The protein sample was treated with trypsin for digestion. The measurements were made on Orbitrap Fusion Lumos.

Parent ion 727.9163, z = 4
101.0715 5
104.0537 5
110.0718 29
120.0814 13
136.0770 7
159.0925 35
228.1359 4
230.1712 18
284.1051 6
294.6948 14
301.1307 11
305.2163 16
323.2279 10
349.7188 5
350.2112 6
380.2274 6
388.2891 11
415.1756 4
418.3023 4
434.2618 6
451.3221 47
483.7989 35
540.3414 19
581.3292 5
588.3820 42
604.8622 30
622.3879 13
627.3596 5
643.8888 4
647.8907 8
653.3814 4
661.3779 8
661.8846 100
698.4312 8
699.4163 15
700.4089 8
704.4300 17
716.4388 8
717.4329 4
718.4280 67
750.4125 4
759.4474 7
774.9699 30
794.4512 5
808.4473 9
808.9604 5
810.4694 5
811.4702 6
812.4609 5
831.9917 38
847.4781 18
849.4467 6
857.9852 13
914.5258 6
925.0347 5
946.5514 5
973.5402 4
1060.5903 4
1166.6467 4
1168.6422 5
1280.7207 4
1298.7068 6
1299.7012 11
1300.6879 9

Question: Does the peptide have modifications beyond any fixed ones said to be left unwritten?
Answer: Yes. On the peptide: a TMTpro tag on the N-terminus, a TMTpro tag on K1 and a TMTpro tag on K16.

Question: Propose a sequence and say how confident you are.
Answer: (+304.21)-K(+304.21)NDIENILNWNVMQHK(+304.21)
Est. probability: 99%

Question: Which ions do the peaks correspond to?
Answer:
y1	451.3221
y2	588.3820
y2++	294.6948
y3	716.4388
y4	847.4781
y5	946.5514
y6	1060.5903
b3++	483.7989
b4++	540.3414
b5++	604.8622
b6++	661.8846
b7++	718.4280
b8++	774.9699
b9++	831.9917
b10++	925.0347
y3-H2O	698.4312
y3-NH3	699.4163
y3-NH3++	350.2112
b11-NH3++	973.5402
NI internal	228.1359
NW internal	301.1307
NWN internal	415.1756
imm(Q)	101.0715
imm(M)	104.0537
imm(H)	110.0718
imm(W)	159.0925
whole tag	305.2163

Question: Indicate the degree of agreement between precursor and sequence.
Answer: A theoretical m/z of 727.9125 puts the error at +5.2 ppm.

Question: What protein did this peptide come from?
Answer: Cytoplasmic aconitate hydratase (Aco1, P28271), residues 57 to 72.